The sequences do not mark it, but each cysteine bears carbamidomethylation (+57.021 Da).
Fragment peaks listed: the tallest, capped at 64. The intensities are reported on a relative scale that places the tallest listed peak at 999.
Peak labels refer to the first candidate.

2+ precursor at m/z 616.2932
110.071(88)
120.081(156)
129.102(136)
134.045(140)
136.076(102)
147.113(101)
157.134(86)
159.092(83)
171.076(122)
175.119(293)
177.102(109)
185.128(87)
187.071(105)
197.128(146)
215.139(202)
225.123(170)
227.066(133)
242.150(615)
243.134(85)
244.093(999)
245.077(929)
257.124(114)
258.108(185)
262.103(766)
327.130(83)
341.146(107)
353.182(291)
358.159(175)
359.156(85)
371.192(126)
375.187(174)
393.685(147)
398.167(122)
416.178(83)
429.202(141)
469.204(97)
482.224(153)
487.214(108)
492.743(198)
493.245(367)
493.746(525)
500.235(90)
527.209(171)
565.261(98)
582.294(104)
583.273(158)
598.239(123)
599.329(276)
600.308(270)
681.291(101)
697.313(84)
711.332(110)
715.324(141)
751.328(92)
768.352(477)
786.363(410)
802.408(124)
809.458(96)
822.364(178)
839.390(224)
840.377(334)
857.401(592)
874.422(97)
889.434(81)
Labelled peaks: 134.045: y1 | 262.103: y2 | 375.187: y3 | 243.134: b2 | 371.192: b3 | 500.235: b4 | 715.324: b6 | 786.363: b7 | 857.401: b8 | 244.093: y2-18 | 245.077: y2-17 | 358.159: y3-17 | 429.202: y4-17 | 225.123: b2-18 | 353.182: b3-18 | 482.224: b4-18 | 583.273: b5-18 | 697.313: b6-18 | 768.352: b7-18 | 839.390: b8-18 | 840.377: b8-17 | 215.139: a2 | 157.134: int(AL-28) | 185.128: int(AL) | 242.150: int(LQ) | 257.124: int(NAA) | 258.108: int(QE) | 341.146: int(QET-18) | 359.156: int(QET) | 416.178: int(ETNA)
Sequence: ELQETNAALQD
Confidence in the match: 99%
Formula: C50H82N14O22
Theoretical neutral mass: 1230.5728 Da
Share of listed intensity explained: 62%
From protein: Cartilage oligomeric matrix protein (COMP, P49747)
Protein positions: 37-47
Precursor neutral mass: 1230.572 Da
Peptide ends: one end was not made by the enzyme
Order not fixed by the main ion series: E1-L2, T5-N6

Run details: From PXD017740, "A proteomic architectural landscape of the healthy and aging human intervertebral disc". The sample analysed here came from Homo sapiens. Experimental condition: material: intervertebral disc; extract: 4M guanidine hydrochloride extract, tryptic peptides; fraction: high pH reversed-phase fraction 2. Protease: trypsin. The spectra come from Orbitrap Fusion Lumos, and fragmentation was by HCD.